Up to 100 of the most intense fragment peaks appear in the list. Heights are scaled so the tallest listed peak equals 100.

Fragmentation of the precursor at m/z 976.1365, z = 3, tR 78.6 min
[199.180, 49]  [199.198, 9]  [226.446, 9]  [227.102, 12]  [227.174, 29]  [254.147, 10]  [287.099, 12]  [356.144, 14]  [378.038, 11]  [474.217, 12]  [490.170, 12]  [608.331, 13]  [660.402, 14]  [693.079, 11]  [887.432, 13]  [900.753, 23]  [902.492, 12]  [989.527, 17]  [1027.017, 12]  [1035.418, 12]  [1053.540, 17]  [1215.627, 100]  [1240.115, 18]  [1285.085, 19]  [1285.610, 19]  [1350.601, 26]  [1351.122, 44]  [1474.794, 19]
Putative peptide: LIMGGDDGDHFTITTHPESNQGILTTR [90%]
Modifications: none; Monoisotopic mass: 2925.3927 Da; Precursor mass error: -1.7 ppm; Share of listed intensity explained: 51%; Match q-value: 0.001; Source protein: Cadherin-3 (CDH3, P22223); Residues: 367-393; Stretches of unproven order: G4-D9, H10-H16, P17-E18, N20-Q21, G22-R27
Fragment annotation: 199.180 a2; 227.102 internal PE; 227.174 b2; 660.402 y6; 902.492 y8; 989.527 y9; 1027.017 y18²⁺; 1215.627 y11; 1285.085 y24²⁺; 1350.601 y25²⁺

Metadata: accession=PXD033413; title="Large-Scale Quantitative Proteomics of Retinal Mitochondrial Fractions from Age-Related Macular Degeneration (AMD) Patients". Biological source: Homo sapiens. Recorded for this sample: material: retinal pigment epithelium, organelle-enriched fraction; clinical group: early AMD (Minnesota Grading System stage 2). Digestion: trypsin. What were the spectra measured on? Orbitrap Fusion Lumos.